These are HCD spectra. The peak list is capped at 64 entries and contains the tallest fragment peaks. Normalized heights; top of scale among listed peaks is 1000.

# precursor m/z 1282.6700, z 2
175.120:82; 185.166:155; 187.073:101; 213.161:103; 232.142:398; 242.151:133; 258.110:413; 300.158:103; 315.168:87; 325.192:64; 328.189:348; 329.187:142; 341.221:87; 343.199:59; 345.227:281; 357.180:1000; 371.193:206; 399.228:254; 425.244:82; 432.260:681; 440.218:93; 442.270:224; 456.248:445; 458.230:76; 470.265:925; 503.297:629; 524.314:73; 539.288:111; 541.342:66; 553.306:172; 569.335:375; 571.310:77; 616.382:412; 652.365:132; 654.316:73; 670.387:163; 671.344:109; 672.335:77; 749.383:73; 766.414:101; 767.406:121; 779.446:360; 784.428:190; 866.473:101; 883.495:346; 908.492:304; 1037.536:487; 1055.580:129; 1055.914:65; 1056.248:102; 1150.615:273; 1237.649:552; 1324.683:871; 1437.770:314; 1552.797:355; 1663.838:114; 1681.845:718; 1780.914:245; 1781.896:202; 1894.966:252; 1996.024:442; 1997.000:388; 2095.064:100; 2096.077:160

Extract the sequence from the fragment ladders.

Neutral precursor mass: 2563.325 Da, from m/z 1282.6700 at charge 2+.

y series, read from the C-terminus, starting from water plus a proton (19.018):
y1 175.120: +156.102 = R
y2 232.142: +57.022 = G
y3 345.227: +113.085 = L/I
y4 432.260: +87.033 = S
y5 503.297: +71.037 = A
y6 616.382: +113.085 = L/I
y7 779.446: +163.064 = Y
y8 908.492: +129.046 = E
y9 1037.536: +129.044 = E
y10 1150.615: +113.079 = L/I
y11 1237.649: +87.034 = S
y12 1324.683: +87.034 = S
y13 1437.770: +113.087 = L/I
y14 1552.797: +115.027 = D
y15 1681.845: +129.048 = E
y16 1780.914: +99.069 = V
y17 1894.966: +114.052 = N
y19 2095.064: +200.098 = possibly A + E, or L/I + S, or T + V
Delta (MH+ - last y): 469.27 = a stretch that the mass alone does not identify

From the N-terminus, the b series, with one proton (1.007) as its origin:
b2 213.161: +212.154 = possibly L/I + V
b3 328.189: +115.028 = D
b4 399.228: +71.039 = A
b5 470.265: +71.037 = A
b6 569.335: +99.070 = V
b7 670.387: +101.052 = T
b8 784.428: +114.041 = N
b9 883.495: +99.067 = V

So far the sequence reads <gap 212.154>DAAVTNVEDLSSLEEYLASLGR, with masses in place of the unread parts. Any L could be I.

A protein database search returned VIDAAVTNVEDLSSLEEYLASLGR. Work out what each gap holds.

VI weighs 212.152, for the gap of 212.154.
Its calculated mass is 2563.302 Da, and the precursor gives 2563.325.

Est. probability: 99%
Labelled peaks: y(1)+ = 175.120, a(2)+ = 185.166, internal DA = 187.073, b(2)+ = 213.161, y(2)+ = 232.142, internal AAV = 242.151, internal DAA = 258.110, internal IDA = 300.158, internal VTN = 315.168, b(3)+ = 328.189, internal ASLG = 329.187, internal AAVT = 343.199, y(3)+ = 345.227, internal DAAV = 357.180, internal IDAA = 371.193, b(4)+ = 399.228, y(4)+ = 432.260, a(5)+ = 442.270, b(5)+ = 470.265, y(5)+ = 503.297, a(6)+ = 541.342, b(6)+ = 569.335, y(6)+ = 616.382, b(7)-H2O+ = 652.365, b(7)+ = 670.387, b(8)-H2O+ = 766.414, b(8)-NH3+ = 767.406, y(7)+ = 779.446, b(8)+ = 784.428, b(9)-NH3+ = 866.473, b(9)+ = 883.495, y(8)+ = 908.492, y(9)+ = 1037.536, y(10)+ = 1150.615, y(11)+ = 1237.649, y(12)+ = 1324.683, y(13)+ = 1437.770, y(14)+ = 1552.797, y(15)-H2O+ = 1663.838, y(15)+ = 1681.845, y(16)+ = 1780.914, y(17)+ = 1894.966, y(19)+ = 2095.064, y(19)+ M+1 = 2096.077